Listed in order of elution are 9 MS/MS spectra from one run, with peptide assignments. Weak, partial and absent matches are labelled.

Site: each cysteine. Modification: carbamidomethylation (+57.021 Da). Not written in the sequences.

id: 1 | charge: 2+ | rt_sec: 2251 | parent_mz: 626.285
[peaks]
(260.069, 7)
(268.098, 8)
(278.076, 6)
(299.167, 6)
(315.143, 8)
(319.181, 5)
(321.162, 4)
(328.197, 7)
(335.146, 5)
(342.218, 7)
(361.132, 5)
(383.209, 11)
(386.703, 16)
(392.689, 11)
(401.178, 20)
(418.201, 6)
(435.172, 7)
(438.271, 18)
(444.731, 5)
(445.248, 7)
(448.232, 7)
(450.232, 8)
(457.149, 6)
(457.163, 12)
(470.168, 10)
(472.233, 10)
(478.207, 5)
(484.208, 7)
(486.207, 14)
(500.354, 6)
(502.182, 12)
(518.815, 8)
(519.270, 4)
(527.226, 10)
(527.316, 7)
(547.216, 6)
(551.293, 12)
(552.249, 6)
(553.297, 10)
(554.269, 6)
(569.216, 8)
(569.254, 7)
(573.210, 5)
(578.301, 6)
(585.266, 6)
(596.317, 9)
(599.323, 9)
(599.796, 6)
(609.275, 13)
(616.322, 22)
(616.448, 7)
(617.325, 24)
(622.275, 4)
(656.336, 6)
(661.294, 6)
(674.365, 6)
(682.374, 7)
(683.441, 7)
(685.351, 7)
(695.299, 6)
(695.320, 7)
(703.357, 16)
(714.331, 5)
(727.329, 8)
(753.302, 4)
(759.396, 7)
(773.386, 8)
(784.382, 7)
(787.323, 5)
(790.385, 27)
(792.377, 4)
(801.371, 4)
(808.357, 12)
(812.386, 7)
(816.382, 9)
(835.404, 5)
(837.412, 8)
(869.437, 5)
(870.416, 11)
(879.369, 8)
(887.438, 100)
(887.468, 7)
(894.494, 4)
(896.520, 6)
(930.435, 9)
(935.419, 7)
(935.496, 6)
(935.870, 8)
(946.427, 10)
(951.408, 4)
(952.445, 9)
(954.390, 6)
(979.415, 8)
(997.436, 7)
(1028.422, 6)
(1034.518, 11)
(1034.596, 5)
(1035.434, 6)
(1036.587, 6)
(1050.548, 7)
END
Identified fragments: y8 887.438, y7 790.385, y5 616.322, y6 703.357, y8-NH3 870.416, int PSSPAI 553.297, y3 448.232, y8-H2O 869.437, y2 335.146, y4 519.270
Candidates, best first: {"GCFPSSPAICR": "99%"}
Mods: only the fixed ones

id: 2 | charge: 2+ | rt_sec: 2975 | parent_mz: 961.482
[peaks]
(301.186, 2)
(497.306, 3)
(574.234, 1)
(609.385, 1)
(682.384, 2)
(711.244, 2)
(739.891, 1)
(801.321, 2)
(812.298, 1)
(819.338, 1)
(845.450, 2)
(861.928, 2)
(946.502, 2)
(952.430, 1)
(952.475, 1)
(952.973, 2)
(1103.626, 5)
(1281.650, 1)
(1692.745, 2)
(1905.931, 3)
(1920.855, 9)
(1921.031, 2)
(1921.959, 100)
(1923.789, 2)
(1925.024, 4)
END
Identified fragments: prec 1921.959, y10 1103.626, b8-H2O 801.321, prec-NH3++ 952.973, b8 819.338, y5 609.385, prec-H2O++ 952.475, b5 574.234
Candidates, best first: {"SLEDEGTSPNPSVHLALR": "60%"}

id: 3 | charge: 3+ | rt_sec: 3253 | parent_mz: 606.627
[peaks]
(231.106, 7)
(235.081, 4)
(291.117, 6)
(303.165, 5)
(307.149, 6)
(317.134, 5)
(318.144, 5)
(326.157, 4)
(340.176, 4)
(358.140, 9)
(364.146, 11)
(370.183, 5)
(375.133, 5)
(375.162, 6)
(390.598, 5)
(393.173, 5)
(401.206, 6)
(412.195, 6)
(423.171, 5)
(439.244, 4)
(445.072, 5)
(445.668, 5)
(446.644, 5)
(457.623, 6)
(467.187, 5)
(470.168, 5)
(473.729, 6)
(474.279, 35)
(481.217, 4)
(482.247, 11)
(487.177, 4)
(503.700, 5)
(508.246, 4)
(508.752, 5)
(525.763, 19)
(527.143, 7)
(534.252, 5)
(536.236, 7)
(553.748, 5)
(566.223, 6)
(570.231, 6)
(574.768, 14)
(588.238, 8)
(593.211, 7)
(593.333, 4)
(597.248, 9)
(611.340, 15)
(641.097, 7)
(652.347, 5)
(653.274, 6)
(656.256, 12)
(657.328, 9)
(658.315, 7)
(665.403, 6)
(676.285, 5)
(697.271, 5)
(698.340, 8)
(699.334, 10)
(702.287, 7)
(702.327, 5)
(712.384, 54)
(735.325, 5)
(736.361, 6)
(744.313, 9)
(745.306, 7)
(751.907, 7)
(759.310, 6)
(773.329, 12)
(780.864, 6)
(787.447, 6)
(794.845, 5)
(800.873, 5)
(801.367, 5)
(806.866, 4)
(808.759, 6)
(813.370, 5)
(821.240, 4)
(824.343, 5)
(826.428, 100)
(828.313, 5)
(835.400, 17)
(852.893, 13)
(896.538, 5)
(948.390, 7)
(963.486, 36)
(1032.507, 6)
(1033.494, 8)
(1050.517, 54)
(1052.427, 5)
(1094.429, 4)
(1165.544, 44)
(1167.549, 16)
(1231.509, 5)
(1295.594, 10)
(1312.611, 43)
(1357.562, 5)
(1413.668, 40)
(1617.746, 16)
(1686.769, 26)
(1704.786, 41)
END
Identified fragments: y6 826.428, y5 712.384, y8 1050.517, y9 1165.544, y10 1312.611, y14 1704.786, y11 1413.668, y7 963.486, y3 474.279, y14-H2O 1686.769, y8++ 525.763, y13 1617.746, y4 611.340, y14++ 852.893, y7++ 482.247, int TFD 364.146, y10-NH3 1295.594, y8-NH3 1033.494, y12++ 780.864, y7-NH3++ 473.729, y8-H2O 1032.507, int SGFT 393.173, b10++ 553.748, b14-H2O++ 813.370
Candidates, best first: {"ISGFTFDSHNTHWIR": "99%"}
Mods: none

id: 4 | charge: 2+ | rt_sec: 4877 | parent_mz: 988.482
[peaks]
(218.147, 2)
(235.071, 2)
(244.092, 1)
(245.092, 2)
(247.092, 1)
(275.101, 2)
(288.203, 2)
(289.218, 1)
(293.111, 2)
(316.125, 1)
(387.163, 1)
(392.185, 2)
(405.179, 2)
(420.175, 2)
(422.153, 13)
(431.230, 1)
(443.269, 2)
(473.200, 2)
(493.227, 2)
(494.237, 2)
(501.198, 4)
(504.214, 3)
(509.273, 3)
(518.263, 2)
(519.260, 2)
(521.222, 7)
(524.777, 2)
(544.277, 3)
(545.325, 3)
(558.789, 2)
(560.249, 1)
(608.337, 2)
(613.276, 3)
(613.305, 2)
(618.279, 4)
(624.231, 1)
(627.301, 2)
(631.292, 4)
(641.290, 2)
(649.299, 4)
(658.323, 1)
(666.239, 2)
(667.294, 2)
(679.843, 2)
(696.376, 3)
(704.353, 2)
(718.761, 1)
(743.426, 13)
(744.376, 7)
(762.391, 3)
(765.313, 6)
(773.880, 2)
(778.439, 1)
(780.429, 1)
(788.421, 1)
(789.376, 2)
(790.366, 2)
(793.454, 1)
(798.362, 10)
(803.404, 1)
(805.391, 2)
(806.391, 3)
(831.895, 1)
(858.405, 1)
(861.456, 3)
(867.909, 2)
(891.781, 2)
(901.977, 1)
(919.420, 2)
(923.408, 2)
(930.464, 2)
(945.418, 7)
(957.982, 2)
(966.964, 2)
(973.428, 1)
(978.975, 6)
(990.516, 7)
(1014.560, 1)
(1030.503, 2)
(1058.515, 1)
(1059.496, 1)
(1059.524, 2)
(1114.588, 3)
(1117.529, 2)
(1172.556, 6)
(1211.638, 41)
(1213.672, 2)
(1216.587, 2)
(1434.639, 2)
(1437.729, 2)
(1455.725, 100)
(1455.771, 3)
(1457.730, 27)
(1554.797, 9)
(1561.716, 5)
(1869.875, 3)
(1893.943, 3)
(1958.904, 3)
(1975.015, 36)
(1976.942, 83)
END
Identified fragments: y13 1455.725, y11 1211.638, b3 422.153, y14 1554.797, b4 521.222, b6 765.313, b5 618.279, y10 1114.588, y9++ 509.273, y13-H2O 1437.729, b2-H2O 275.101, y2 288.203, a4 493.227, y12++ 679.843, b2 293.111
Candidates, best first: {"EYEVPM(+15.99)PPPEAIFGDLR": "99%"}
Mods: oxidation on M6
Likely also present: LMAVENFNLFSSDGYAAK (2+, m/z 988.98): b5 544.277, b6 658.323, y8 798.362, b7 805.391, y10 1058.515, y11 1172.556

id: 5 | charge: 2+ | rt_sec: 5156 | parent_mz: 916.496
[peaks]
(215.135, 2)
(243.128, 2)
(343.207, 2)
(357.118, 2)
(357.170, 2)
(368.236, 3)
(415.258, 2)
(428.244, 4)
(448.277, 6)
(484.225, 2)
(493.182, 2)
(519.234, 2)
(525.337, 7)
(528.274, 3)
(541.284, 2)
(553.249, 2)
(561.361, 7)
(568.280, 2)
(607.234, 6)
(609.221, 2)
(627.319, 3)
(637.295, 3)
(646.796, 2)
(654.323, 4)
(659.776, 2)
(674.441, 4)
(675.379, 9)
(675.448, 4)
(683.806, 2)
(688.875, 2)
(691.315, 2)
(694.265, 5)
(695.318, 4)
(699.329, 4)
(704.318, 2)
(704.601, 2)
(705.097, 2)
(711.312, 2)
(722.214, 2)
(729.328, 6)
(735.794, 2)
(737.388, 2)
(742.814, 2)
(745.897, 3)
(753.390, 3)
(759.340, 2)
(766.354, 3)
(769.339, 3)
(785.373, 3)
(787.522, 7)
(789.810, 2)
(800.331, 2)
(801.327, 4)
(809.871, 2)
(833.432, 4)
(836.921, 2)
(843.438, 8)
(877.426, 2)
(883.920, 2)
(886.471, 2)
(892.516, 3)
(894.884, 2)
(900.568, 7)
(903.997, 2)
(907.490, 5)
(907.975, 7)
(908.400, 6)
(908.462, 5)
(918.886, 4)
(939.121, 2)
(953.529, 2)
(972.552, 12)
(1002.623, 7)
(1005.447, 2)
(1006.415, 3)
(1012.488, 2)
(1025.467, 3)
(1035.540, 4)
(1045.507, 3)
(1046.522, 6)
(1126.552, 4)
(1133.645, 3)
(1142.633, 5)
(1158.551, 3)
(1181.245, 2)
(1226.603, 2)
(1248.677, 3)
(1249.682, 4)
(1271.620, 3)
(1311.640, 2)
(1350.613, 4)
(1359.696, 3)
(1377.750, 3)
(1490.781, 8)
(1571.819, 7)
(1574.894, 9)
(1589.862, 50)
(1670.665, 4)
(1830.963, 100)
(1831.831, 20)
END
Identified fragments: y15 1589.862, y14 1490.781, y5 561.361, y7 787.522, y15-H2O 1571.819, y9 1002.623, prec-NH3++ 907.975, y4 448.277, prec-H2O++ 907.490, y6 674.441, y11 iso1 1249.682, b7 699.329, y12-NH3 1359.696, y10 1133.645, y14++ 745.897, y11 1248.677, b11 1158.551, b12 1271.620, a2 215.135, y12++ 688.875, y14-NH3++ 737.388
Candidates, best first: {"LEVGGQDMTNILLTVTK": "99%"}
Mods: none

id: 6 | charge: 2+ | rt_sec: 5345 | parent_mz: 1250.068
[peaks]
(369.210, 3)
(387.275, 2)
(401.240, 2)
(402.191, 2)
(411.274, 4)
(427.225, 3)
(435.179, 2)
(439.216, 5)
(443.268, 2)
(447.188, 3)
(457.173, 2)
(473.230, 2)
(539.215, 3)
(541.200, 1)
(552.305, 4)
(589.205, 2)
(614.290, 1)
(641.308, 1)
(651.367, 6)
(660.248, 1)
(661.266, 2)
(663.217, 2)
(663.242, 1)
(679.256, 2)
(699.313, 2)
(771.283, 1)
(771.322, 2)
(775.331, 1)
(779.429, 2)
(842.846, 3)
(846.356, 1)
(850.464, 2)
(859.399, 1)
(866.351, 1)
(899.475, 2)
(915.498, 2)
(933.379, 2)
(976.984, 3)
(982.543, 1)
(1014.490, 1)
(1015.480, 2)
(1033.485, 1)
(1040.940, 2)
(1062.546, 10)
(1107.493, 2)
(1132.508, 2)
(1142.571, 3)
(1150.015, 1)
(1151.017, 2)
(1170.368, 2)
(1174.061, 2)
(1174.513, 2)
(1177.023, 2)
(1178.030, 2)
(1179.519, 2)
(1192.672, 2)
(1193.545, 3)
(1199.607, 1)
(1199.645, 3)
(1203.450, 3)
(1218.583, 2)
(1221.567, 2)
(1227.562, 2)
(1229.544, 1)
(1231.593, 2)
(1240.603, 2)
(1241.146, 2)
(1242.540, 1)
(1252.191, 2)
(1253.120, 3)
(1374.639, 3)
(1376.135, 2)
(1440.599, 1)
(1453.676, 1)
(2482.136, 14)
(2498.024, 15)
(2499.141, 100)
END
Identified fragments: prec 2499.141, y9 1062.546, y5 651.367, y3 439.216, y4 552.305, b10 1193.545, b5 473.230, b4 402.191, y7 850.464, y6 779.429, b8 933.379, b6-H2O 641.308, y12 1453.676, y19++ 1150.015
Candidates, best first: {"SLNSAWCNLFDEPDAQVLEYK": "90%"}
Mods: only the fixed ones

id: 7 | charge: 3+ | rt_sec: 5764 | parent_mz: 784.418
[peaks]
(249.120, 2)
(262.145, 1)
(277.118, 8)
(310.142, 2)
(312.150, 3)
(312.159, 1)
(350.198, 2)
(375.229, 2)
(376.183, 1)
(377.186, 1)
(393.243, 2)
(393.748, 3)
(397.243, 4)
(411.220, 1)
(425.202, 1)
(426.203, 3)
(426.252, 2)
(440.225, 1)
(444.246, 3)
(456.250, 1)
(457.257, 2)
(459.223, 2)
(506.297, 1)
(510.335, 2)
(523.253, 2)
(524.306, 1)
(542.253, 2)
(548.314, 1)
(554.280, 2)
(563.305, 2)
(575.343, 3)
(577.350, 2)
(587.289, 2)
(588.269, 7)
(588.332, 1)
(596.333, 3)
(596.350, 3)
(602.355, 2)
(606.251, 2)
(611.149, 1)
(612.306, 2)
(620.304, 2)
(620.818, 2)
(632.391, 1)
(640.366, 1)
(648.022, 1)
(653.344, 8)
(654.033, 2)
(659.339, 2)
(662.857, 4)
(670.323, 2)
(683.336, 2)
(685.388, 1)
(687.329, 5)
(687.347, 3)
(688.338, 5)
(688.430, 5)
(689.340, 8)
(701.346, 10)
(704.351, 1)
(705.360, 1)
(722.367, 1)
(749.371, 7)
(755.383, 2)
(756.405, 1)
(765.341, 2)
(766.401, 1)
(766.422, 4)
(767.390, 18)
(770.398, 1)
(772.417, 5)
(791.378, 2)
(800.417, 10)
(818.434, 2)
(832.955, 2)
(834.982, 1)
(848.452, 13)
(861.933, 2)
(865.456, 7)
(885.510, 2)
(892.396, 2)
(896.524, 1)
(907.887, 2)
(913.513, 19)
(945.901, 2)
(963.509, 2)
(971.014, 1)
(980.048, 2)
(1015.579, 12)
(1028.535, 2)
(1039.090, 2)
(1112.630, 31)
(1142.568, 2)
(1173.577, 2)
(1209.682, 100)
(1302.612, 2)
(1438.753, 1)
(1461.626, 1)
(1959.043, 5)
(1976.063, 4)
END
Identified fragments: y11 1209.682, y10 1112.630, b8 913.513, y9 1015.579, b7 800.417, b2 277.118, b5 588.269, y6 688.430, a7 772.417, b18-H2O 1959.043, b6 687.329, y18 1976.063, y12++ 662.857, y5 575.343, y11-H2O++ 596.333, a2 249.120, a8 885.510, a6 659.339, b10 1142.568, y3 375.229, y7++ 393.243, y15++ 832.955, y13 1438.753, y8-H2O 896.524, int VPDV 411.220, y10-NH3++ 548.314, b3 376.183, int PPTE 425.202
Candidates, best first: {"FEVPDVLINDPPTEPLSLLSR": "99%"}
Mods: none

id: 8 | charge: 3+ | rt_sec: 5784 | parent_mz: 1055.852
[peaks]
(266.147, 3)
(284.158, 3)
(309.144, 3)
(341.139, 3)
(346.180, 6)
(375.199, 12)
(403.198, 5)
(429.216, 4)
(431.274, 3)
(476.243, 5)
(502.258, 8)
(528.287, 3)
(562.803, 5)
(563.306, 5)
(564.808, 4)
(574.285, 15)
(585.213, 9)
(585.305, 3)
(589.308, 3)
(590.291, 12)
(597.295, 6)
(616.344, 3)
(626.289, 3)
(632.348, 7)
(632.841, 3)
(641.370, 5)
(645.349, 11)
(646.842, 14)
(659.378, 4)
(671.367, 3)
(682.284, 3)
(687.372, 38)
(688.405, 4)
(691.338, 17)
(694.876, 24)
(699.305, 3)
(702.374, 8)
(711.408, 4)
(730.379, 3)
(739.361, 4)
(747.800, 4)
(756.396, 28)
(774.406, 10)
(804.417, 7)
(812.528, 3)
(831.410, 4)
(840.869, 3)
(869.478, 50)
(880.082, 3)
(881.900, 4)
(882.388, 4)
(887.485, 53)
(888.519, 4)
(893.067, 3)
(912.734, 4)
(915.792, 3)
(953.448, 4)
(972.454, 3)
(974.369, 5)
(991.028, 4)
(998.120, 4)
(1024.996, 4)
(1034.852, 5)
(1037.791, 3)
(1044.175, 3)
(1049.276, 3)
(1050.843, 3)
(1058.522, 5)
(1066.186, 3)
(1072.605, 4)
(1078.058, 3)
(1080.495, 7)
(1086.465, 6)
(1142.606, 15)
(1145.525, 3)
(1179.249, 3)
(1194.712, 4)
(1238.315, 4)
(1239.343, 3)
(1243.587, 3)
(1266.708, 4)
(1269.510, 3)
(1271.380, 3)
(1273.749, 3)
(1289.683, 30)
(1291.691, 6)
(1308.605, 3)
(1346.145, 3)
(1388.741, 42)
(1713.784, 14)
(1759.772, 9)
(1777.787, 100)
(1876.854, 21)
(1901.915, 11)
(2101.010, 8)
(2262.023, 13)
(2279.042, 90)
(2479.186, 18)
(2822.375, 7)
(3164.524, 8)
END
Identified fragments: y15 1777.787, y20 2279.042, b8 887.485, b8-H2O 869.478, b13 1388.741, b6 687.372, b12 1289.683, b7-H2O 756.396, y16 1876.854, y22 2479.186, y6 691.338, b5 574.285, b11 1142.606, y15-CH4SO 1713.784, y20-NH3 2262.023, y5 590.291, b7 774.406, int PENED 585.213, y15-H2O 1759.772, y7 804.417, y9 1080.495, b3 346.180, y10++ 597.295, y4 476.243, int PTGF 403.198, a6 659.378, y11 1308.605, y14++ 840.869
Candidates, best first: {"M(+15.99)VVLDISLPTGFVPENEDLEM(+15.99)LTNSVDR": "99%"}
Mods: oxidation on M1 and oxidation on M21

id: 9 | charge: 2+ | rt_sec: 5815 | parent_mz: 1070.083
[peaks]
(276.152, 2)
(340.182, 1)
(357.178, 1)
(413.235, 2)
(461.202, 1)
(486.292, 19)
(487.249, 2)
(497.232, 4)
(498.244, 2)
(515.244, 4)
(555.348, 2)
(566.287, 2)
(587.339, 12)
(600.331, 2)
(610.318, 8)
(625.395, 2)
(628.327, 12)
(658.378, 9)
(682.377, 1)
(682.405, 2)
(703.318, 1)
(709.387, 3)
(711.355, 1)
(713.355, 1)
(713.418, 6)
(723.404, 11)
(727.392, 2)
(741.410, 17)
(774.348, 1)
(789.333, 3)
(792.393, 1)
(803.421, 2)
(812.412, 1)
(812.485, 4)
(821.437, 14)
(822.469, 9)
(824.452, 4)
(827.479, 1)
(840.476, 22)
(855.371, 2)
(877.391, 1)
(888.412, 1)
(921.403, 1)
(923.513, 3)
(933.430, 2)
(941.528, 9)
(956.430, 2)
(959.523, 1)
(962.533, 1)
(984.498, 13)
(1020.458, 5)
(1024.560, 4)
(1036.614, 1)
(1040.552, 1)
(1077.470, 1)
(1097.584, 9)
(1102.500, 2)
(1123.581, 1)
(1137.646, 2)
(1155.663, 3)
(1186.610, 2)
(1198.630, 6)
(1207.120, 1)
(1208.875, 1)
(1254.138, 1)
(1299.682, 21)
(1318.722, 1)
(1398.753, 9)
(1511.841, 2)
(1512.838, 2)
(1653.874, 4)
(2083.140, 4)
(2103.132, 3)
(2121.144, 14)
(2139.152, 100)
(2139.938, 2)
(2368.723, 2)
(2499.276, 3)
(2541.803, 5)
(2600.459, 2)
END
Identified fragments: prec 2139.152, b9 840.476, y11 1299.682, y4 486.292, b8 741.410, y7 821.437, y8 984.498, b7 628.327, y5 587.339, b8-H2O 723.404, y12 1398.753, b9-H2O 822.469, b10 941.528, y6 658.378, y9 1097.584, b7-H2O 610.318, y10 1198.630, a8 713.418, b11-H2O 1024.560, b6 515.244, a9 812.485, b16 1653.874, b6-H2O 497.232, b10-H2O 923.513, b12 1155.663, y13 iso1 1512.838, a6 487.249, y13 1511.841, y2 276.152, b12-H2O 1137.646, y7-H2O 803.421, a7 600.331, b13 1318.722, int GLGE 357.178, y17++ 962.533
Candidates, best first: {"GTGLGELLVTTIYYATPIEK": "99%"}
Mods: none

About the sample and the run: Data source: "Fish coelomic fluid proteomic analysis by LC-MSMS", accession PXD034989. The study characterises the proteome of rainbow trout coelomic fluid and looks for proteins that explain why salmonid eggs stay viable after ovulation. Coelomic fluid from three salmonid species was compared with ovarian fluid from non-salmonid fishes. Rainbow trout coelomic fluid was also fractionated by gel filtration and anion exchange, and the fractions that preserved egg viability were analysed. Protease used: trypsin. The mass spectrometer was timsTOF Pro.